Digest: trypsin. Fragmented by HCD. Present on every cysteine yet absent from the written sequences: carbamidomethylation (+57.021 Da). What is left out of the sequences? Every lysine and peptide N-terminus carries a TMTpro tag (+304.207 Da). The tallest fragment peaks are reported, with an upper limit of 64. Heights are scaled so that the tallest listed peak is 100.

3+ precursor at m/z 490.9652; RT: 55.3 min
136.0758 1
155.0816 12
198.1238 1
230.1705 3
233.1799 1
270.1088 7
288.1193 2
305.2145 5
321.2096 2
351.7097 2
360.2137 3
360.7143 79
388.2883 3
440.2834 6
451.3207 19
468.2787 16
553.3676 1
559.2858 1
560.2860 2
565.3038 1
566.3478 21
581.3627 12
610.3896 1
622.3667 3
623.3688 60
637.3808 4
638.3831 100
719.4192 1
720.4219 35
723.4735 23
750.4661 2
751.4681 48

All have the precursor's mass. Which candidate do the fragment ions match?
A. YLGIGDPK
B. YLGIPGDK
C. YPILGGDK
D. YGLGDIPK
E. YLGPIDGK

B, which is YLGIPGDK. For the b and y ions, the match counts are 7 for A, 9 for B, 4 for C, 3 for D and 5 for E.

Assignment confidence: almost certain, 99%
Matched peaks: 451.32: y1+ | 566.35: y2+ | 623.37: y3+ | 720.42: y4+ | 360.71: y4++ | 468.28: b1+ | 581.36: b2+ | 638.38: b3+ | 751.47: b4+ | 351.71: y4-H2O++ | 440.28: a1+ | 553.37: a2+ | 610.39: a3+ | 723.47: a4+ | 155.08: internal-PG | 270.11: internal-PGD | 136.08: immonium Y | 305.21: tag ion